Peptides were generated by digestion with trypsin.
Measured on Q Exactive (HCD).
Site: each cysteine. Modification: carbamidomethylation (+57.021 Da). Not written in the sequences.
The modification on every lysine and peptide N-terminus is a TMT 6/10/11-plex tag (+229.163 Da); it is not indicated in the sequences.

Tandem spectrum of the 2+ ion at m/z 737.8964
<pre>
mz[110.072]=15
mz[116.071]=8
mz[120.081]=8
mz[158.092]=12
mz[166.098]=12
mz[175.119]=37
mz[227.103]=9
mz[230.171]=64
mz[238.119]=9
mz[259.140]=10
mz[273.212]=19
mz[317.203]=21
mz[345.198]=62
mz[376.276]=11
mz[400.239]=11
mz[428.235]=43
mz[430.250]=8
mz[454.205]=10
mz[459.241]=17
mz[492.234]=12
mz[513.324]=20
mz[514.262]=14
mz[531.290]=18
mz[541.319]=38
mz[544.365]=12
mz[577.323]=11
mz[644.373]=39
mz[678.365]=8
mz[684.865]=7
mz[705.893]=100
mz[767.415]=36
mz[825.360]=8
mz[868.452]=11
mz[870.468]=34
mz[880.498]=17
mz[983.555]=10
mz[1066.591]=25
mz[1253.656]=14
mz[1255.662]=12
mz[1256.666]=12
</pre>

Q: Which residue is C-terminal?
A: Arginine (R)

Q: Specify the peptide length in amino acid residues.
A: 11 residues long.

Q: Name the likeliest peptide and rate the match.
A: {"DM(ox)LPELPSATR": "99%"}

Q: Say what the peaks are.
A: y_1-NH3 = 158.092, y_1 = 175.119, tag ion = 230.171, y_2-NH3 = 259.140, a_1 = 317.203, b_1 = 345.198, b_2-CH4SO = 428.235, b_2 = 492.234, y_5-NH3 = 514.262, y_5 = 531.290, b_3-CH4SO = 541.319, a_3 = 577.323, y_6 = 644.373, precursor-CH4SO^2 = 705.893, b_5-CH4SO = 767.415, y_8 = 870.468, b_6-CH4SO = 880.498, y_9 = 983.555, y_10-CH4SO = 1066.591

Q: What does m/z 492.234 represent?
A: It is b_2 at m/z 492.234: the first 2 residues (DM), charge 1+.